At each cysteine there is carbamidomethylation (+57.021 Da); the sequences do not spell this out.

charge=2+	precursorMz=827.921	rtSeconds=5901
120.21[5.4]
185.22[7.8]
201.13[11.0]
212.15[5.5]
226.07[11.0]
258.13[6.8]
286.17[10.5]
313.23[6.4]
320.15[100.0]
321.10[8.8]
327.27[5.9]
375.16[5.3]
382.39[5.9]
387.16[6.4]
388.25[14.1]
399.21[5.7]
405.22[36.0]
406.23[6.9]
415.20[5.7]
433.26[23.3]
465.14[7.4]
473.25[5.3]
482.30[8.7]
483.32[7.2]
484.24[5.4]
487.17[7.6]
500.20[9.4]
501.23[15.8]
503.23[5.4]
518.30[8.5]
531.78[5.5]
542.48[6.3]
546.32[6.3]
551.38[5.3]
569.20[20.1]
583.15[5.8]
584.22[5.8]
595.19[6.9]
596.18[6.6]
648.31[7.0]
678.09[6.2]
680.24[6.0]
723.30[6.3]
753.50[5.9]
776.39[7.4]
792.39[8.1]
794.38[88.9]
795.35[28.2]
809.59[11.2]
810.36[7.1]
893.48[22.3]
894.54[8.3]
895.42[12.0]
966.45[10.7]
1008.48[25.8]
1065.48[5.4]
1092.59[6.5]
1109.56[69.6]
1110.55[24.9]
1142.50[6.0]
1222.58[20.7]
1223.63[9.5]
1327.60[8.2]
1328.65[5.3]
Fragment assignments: 482.30 (y4), 569.20 (y5), 794.38 (y7), 893.48 (y8), 1008.48 (y9), 1109.56 (y10), 1222.58 (y11), 320.15 (b3), 433.26 (b4), 546.32 (b5), 465.14 (y4-NH3), 551.38 (y5-H2O), 680.24 (y6-NH3), 776.39 (y7-H2O), 1092.59 (y10-NH3), 415.20 (b4-H2O), 405.22 (a4), 518.30 (a5), 795.35 (y7 M+1), 894.54 (y8 M+1), 1110.55 (y10 M+1), 1223.63 (y11 M+1)
Matches:
- FGDLITDVPQSSTFK: 99%
Modified residues: none | Elemental formula: C75H115N17O25 | Calculated monoisotopic mass: 1653.8250 Da | Cleavages seen: 8 of 14 | From protein: Neutral ceramidase (A0A3Q7FD22) | Taxon: Solanum lycopersicum | Observed mass: 1653.827 Da | Order taken from the database: F1-D3, P9-Q10, S12-K15

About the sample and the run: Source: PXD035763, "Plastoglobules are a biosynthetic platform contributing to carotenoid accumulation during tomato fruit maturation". The analysed material came from Solanum lycopersicum. Conditions of this sample: strain: Micro-Tom; material: fruit plastoglobules. Peptides were produced with trypsin as the protease. Data acquired on Orbitrap Exploris 480. Fragment tolerance: 0.5 m/z.